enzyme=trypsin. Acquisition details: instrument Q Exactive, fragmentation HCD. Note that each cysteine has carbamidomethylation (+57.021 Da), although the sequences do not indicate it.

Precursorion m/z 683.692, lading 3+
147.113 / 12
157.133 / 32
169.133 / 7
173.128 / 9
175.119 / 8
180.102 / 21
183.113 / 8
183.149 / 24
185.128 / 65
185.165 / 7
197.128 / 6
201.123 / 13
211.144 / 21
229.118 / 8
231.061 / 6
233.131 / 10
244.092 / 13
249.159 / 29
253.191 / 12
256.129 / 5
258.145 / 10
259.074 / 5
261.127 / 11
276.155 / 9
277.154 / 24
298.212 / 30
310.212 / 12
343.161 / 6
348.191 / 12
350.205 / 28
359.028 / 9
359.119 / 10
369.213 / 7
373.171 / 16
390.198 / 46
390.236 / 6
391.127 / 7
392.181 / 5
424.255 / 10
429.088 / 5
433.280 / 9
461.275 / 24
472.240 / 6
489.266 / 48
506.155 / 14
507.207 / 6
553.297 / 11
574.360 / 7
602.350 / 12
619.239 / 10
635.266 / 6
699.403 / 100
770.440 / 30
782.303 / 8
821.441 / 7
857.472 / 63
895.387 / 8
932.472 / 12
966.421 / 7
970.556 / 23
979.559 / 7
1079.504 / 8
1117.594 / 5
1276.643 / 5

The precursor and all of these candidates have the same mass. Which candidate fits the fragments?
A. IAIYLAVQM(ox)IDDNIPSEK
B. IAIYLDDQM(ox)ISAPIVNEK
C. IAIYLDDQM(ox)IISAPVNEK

B
Matching b and y ions: 6 for A, 17 for B and 13 for C.

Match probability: 99%
Peak annotations: y1+ at 147.113, a2+ at 157.133, int(IS-CO) at 173.128, int(IS-H2O) at 183.113, int(PI-CO) at 183.149, b2+ at 185.128, int(IS) at 201.123, int(PI) at 211.144, int(LD) at 229.118, int(DD) at 231.061, int(M(ox)I-CO) at 233.131, int(DQ) at 244.092, int(IY-CO) at 249.159, int(SAP) at 256.129, y2-H2O+ at 258.145, int(M(ox)I) at 261.127, y2+ at 276.155, int(IY) at 277.154, b3+ at 298.212, int(PIV) at 310.212, int(VNE) at 343.161, int(AIY) at 348.191, y6++ at 350.205, int(DDQ) at 359.119, int(ISAP) at 369.213, y3-NH3+ at 373.171, y3+ at 390.198, int(IYL) at 390.236, int(DQM(ox)) at 391.127, int(YLD) at 392.181, int(PIVN) at 424.255, a4+ at 433.280, b4+ at 461.275, y4-NH3+ at 472.240, y4+ at 489.266, int(DDQM(ox)) at 506.155, int(YLDD) at 507.207, int(PIVNE) at 553.297, b5+ at 574.360, y5+ at 602.350, y6+ at 699.403, y7+ at 770.440, y8+ at 857.472, b8+ at 932.472, y9+ at 970.556, b9+ at 1079.504, y10+ at 1117.594